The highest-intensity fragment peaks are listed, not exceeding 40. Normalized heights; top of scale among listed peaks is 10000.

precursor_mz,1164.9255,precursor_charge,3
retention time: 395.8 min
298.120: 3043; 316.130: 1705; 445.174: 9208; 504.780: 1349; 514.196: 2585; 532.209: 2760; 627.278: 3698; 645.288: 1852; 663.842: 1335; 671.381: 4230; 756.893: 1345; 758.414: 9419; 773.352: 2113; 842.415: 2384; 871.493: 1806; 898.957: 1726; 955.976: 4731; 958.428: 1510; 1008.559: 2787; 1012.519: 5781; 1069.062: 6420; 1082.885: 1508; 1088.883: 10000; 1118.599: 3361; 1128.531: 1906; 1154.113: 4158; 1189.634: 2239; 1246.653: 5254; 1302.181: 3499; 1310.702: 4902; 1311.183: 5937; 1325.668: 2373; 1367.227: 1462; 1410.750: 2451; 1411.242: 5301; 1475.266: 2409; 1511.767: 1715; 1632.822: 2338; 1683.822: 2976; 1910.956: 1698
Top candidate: EVPSMESIQNAAVLLNLGDSVTTDHISPAGSIAR [99%]
Precursor mass error: -0.6 ppm
Matched intensity: 80%
Bonds covered: 19 of 33
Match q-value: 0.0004
From protein: Cytoplasmic aconitate hydratase (TRIADDRAFT_63287, B3RTH5)
Observed mass: 3491.755 Da
Residues the ladder does not order: E1-V2, P3-M5, I8-Q9, G18-D19, S20-V21, T22-D24, P28-R34
Assigned peaks:
- 1088.88: y32^3+
- 758.41: y8
- 445.17: int(PSME)
- 1069.06: y21^2+
- 1012.52: y20^2+
- 1411.24: y28^2+ isotope
- 1246.65: y25^2+
- 955.98: y19^2+
- 671.38: y7
- 1154.11: y23^2+
- 1302.18: y26-NH3^2+
- 1118.60: y22^2+
- 298.12: int(PSM-H2O)
- 1683.82: y17
- 1008.56: y10
- 532.21: int(PSMES)
- 1410.75: y28^2+
- 1475.27: y29^2+
- 842.42: y17^2+
- 1325.67: y13
- 1632.82: y32^2+
- 1189.63: y24^2+
- 645.29: int(PSMESI)
- 871.49: y9
- 898.96: y18^2+
- 1511.77: y15
- 316.13: int(PSM)
- 1910.96: y19
- 1367.23: y27^2+
- 504.78: y10^2+

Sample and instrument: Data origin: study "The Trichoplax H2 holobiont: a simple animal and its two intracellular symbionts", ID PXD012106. The sample material stems from Trichoplax sp. H2. Experimental condition: material: whole animals. Protease for the digest: trypsin. MS/MS on Q Exactive, fragmentation by HCD.